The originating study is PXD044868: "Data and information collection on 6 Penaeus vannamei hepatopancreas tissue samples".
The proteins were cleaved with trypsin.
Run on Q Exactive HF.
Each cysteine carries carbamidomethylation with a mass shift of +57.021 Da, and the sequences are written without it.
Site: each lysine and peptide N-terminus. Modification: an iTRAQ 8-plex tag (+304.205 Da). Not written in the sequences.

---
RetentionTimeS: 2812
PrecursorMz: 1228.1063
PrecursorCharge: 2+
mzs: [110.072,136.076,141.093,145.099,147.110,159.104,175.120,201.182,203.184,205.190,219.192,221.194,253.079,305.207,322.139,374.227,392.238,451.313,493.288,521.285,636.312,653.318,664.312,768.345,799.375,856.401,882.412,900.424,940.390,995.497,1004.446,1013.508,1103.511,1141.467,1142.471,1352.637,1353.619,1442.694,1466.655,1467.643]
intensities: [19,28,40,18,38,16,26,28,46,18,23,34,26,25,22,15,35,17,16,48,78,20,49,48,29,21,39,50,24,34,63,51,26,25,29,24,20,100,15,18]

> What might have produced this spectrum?
- TDDYTIPLEVPQDVTCER [firm]

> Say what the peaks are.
{"175.120": "y1", "664.312": "y5", "1004.446": "y8", "1103.511": "y9", "1442.694": "y12", "521.285": "b2", "636.312": "b3", "799.375": "b4", "900.424": "b5", "1013.508": "b6", "882.412": "b5-H2O", "995.497": "b6-H2O", "493.288": "a2", "136.076": "imm. Y"}

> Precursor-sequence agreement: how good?
Calc. m/z 1228.1018, error +3.6 ppm.

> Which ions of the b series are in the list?
b2, b3, b4, b5 and b6.

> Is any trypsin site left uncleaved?
No missed cleavages.